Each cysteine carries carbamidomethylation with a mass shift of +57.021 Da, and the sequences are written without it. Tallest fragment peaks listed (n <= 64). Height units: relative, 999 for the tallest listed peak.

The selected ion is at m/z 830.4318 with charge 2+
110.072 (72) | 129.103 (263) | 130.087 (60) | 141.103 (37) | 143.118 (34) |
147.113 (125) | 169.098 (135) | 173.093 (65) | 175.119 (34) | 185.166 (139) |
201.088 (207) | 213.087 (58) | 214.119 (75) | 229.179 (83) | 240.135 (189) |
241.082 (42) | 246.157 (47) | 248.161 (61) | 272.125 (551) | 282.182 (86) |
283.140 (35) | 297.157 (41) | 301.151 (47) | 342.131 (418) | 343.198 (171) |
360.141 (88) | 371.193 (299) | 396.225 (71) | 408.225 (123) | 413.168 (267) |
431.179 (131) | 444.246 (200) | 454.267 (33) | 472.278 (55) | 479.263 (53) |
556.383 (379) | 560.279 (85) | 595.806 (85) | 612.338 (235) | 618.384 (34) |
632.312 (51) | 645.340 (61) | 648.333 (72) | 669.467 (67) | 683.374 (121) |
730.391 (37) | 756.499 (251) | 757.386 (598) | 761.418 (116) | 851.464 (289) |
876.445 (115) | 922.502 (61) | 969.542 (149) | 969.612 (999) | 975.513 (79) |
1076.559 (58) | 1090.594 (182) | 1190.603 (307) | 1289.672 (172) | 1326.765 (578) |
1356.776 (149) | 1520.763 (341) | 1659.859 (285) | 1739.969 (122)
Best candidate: AEAVVNTVDISEREK
Conf.: 0.99
Lower-ranked matches: none close
PTMs: none
Molecular formula: C69H118N20O27
Mass error: +0.9 ppm
Share of listed intensity explained: 36%
Cleavages seen: 10 of 14
Stretches of unproven order: A1-E2, S11-E14
Marked peaks: 129.103: y1-H2O+; 130.087: y1-NH3+; 147.113: y1+; 173.093: a2+; 201.088: b2+; 272.125: b3+; 343.198: a4+; 371.193: b4+; 595.806: y10++; 645.340: y11++; 648.333: y5+; 730.391: y13++; 757.386: b14++; 761.418: y6+; 876.445: y7+; 975.513: y8+; 1076.559: y9+; 1190.603: y10+; 1289.672: y11+; 1659.859: precursor+

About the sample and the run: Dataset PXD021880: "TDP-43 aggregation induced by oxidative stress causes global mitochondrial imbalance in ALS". Origin (species): Mus musculus. Proteins were proteolysed with trypsin. Measured on Q Exactive HF. The peak lists were processed by MaxQuant, which moves fragments of known charge to their 1+ m/z.